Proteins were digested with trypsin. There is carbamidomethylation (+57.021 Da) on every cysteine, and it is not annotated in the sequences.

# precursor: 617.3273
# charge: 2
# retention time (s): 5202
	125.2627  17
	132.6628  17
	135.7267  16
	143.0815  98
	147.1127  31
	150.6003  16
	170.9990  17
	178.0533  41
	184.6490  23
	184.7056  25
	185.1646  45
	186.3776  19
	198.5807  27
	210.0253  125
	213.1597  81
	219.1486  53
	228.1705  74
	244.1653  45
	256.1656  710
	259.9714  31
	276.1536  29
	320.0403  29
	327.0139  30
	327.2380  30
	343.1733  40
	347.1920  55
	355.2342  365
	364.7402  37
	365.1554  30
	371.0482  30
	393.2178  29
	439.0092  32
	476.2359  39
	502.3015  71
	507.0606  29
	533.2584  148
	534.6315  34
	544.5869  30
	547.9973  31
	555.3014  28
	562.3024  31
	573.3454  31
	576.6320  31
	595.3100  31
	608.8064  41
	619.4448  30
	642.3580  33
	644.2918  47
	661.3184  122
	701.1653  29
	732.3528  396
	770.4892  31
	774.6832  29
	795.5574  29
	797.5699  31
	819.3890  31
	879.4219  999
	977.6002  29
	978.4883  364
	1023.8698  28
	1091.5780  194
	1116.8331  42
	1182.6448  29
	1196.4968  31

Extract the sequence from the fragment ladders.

The precursor ion at m/z 617.3273 carries charge 2+, so its neutral mass is 1232.640 Da.

y ladder from the C-terminus, baseline water + proton = 19.018:
y1 147.1127: +128.0949 = K
y2 276.1536: +129.0409 = E
y3 347.1920: +71.0384 = A
y4 476.2359: +129.0439 = E
y5 533.2584: +57.0225 = G
y6 661.3184: +128.0600 = Q
y7 732.3528: +71.0344 = A
y8 879.4219: +147.0691 = F
y9 978.4883: +99.0664 = V
y10 1091.5780: +113.0897 = L/I
Step from the last y ion to MH+: 142.07 = maybe A + A

b series, read from the N-terminus, starting from a proton (1.007):
b? 143.0815: +142.0742 = maybe A + A
b? 256.1656: +113.0841 = L/I
b? 355.2342: +99.0686 = V
b? 502.3015: +147.0673 = F
b? 573.3454: +71.0439 = A

These singly charged ions give only part of the sequence: [142.0742]LVFAQGEAEK. Mass does not tell L from I, so L stands for either.

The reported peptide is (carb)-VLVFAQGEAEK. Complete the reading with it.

(carb)-V weighs 142.074, for the gap of 142.0742.
Peptide mass: 1232.640 Da (calculated).

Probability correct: 0.90
Ion assignments:
b1	143.08
y1	147.11
int LV-CO	185.16
int LV	213.16
a2	228.17
b2	256.17
y2	276.15
a3	327.24
y3	347.19
b3	355.23
y4	476.24
b4	502.30
y5	533.26
b5	573.35
y6-NH3	644.29
y6	661.32
y7	732.35
y8	879.42
y9	978.49
y10	1091.58